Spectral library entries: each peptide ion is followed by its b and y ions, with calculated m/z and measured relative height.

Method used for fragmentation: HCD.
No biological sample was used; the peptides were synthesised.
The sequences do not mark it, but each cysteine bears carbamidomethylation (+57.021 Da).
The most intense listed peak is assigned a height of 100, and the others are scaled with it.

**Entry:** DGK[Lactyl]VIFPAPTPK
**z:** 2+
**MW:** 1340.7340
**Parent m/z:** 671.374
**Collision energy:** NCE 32
m/z	int	label
147.113	63	y1
244.166	30	y2
345.213	4	y3
373.172	100	b3
442.266	28	y4
513.303	18	y5
585.324	4	b5
610.356	47	y6
732.393	6	b6
757.424	18	y7
870.508	13	y8
969.577	17	y9
$$$$

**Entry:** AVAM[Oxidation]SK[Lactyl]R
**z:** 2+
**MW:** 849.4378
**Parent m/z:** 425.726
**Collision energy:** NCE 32
m/z	int	label
171.113	59	b2
175.119	7	y1
242.150	10	b3
305.155	7	y4 2+
340.673	25	y5 2+
375.235	5	y2
389.185	1	b4
390.208	8	y6 2+
462.267	40	y3
476.217	1	b5
609.302	27	y4
676.333	1	b6
680.340	100	y5
779.408	2	y6
$$$$

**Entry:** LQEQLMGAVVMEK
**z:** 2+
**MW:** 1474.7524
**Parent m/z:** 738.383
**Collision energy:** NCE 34
m/z	int	label
147.113	62	y1
242.150	100	b2
276.155	16	y2
371.193	34	b3
407.196	48	y3
499.251	19	b4
506.264	54	y4
605.333	25	y5
676.370	10	y6
733.391	76	y7
864.432	73	y8
977.516	37	y9
1105.574	20	y10
1234.617	64	y11
$$$$

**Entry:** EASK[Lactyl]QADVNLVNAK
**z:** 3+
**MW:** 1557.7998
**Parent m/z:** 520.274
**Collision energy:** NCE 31
m/z	int	label
147.113	100	y1
216.134	5	y4 2+
218.150	33	y2
272.676	5	y5 2+
288.119	7	b3
308.650	5	b5 2+
329.698	6	y6 2+
332.193	49	y3
344.169	6	b6 2+
379.232	8	y7 2+
401.682	3	b7 2+
431.261	87	y4
472.264	3	y9 2+
488.235	32	b4
544.345	46	y5
614.314	6	b11 2+
616.294	30	b5
658.388	92	y6
757.457	30	y7
802.358	23	b7
872.484	31	y8
901.426	3	b8
943.521	7	y9
1071.579	2	y10
$$$$

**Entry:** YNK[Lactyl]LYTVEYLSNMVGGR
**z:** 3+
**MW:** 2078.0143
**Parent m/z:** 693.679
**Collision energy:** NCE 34
m/z	int	label
175.119	11	y1
232.140	10	y2
278.114	3	b2
289.162	22	y3
388.230	27	y4
428.216	3	b6 2+
478.230	28	b3
519.271	16	y5
542.271	2	b8 2+
591.314	14	b4
633.314	28	y6
720.346	100	y7
754.377	7	b5
833.430	30	y8
855.425	9	b6
954.493	5	b7
996.493	25	y9
1083.536	8	b8
1125.536	15	y10
1224.604	3	y11
1246.599	2	b9
$$$$

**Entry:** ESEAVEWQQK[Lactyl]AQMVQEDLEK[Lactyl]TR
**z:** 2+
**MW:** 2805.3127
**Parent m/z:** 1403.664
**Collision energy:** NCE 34
m/z	int	label
175.119	27	y1
217.082	15	b2
276.167	27	y2
346.124	23	b3
417.162	30	b4
476.283	48	y3
516.230	23	b5
605.325	29	y4
645.273	19	b6
718.409	87	y5
831.352	10	b7
833.436	48	y6
959.411	9	b8
962.479	43	y7
1087.469	5	b9
1090.537	89	y8
1189.606	71	y9
1287.585	5	b10
1320.646	66	y10
1448.705	59	y11
1519.742	100	y12
1719.858	37	y13
1847.917	27	y14
1975.975	14	y15
$$$$

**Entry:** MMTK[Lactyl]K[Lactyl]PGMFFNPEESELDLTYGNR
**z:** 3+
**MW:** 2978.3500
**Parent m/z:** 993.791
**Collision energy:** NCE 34
m/z	int	label
175.119	60	y1
263.088	12	b2
346.183	33	y3
364.136	6	b3
509.247	48	y4
564.252	26	b4
610.294	50	y5
723.378	100	y6
761.855	12	y13 2+
764.368	34	b5
838.405	92	y7
918.442	19	b7
951.489	72	y8
1049.483	19	b8
1080.532	33	y9
1167.564	66	y10
1196.551	11	b9
1296.607	59	y11
1425.649	20	y12
1522.702	79	y13
1636.745	23	y14
$$$$

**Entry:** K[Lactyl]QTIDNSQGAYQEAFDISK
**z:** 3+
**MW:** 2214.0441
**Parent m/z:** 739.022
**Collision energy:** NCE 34
m/z	int	label
147.113	84	y1
234.145	93	y2
329.182	98	b2
347.229	42	y3
386.695	11	b6 2+
430.230	61	b3
462.256	61	y4
522.751	58	b9 2+
543.314	47	b4
609.324	94	y5
658.341	63	b5
680.361	100	y6
772.384	48	b6
809.404	93	y7
859.416	21	b7
877.405	15	b15 2+
937.463	46	y8
1100.526	90	y9
1115.533	15	b10
1171.563	20	y10
1228.584	80	y11
$$$$

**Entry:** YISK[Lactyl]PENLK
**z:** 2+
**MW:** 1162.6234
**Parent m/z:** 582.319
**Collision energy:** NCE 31
m/z	int	label
147.113	19	y1
260.197	2	y2
277.155	25	b2
300.671	1	y5 2+
364.187	2	b3
374.240	10	y3
400.729	1	y6 2+
444.245	4	y7 2+
500.787	1	y8 2+
503.282	2	y4
509.266	1	b8 2+
564.303	11	b4
600.335	100	y5
800.451	10	y6
887.483	73	y7
904.441	1	b7
1000.567	3	y8
$$$$